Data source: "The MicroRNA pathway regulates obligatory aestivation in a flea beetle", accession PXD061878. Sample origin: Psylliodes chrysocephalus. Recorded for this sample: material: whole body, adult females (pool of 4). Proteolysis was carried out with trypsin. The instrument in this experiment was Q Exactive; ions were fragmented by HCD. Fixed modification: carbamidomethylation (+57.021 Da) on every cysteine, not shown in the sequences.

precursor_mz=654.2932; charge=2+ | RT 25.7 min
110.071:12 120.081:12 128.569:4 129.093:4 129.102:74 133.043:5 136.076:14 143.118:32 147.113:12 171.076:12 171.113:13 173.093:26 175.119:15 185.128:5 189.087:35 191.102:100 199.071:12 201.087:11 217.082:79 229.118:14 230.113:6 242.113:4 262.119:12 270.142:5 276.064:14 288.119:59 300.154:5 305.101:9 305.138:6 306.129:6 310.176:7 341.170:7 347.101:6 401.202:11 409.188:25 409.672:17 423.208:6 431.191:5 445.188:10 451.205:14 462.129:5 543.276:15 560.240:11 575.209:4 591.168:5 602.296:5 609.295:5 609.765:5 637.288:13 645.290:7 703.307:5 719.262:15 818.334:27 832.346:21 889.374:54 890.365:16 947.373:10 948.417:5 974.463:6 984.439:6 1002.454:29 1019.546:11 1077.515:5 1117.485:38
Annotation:
191.102: y2 +TA
306.129: y3 +N(+0.98)
171.113: b2 +GL
543.276: b5 +KED
703.307: b6 +C
818.334: b7 +D
409.672: b7^2+
889.374: b8 +A
445.188: b8^2+
1002.454: b9 +L
1117.485: b10 +N(+0.98)
609.765: b11^2+ +T
173.093: y2-H2O
288.119: y3-H2O
401.202: y4-H2O
560.240: y10-H2O^2+
984.439: b9-H2O
143.118: a2
974.463: a9
645.290: precursor-H2O^2+
185.128: internal AL
189.087: internal N(+0.98)T-CO
199.071: internal N(+0.98)T-H2O
217.082: internal N(+0.98)T
229.118: internal LN(+0.98)
276.064: internal DC
300.154: internal DAL
347.101: internal CDA
462.129: internal DCDA
133.043: immonium C(cam)
Possible identities:
* GLKEDCDALN(+0.98)TA [high]
Modified residues: deamidation on N10; Formula: C52H86N14O23S; Matched intensity: 63%; From protein: Uncharacterized protein (PSYICH_LOCUS2975, A0A9P0CKX7); Location: 220-231; Precursor neutral mass: 1306.572 Da; Residues whose order the peaks leave open: G1-L2, K3-D5